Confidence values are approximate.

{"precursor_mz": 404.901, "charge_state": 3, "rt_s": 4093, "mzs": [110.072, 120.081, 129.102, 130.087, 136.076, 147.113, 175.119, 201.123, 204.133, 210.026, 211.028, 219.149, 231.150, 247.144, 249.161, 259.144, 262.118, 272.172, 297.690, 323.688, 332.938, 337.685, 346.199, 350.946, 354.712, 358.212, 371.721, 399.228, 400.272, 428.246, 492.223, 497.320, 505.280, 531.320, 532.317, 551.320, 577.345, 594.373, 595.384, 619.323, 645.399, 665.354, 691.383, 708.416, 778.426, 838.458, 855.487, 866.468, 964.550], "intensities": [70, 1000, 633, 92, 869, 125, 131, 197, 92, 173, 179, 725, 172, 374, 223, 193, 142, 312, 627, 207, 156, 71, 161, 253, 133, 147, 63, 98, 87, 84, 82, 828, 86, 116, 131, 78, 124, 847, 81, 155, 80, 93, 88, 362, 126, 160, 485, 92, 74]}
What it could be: unidentified

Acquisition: Taxonomy: Saccharomyces cerevisiae. Proteins were subjected to digestion with trypsin. Source instrument: Orbitrap Exploris 480.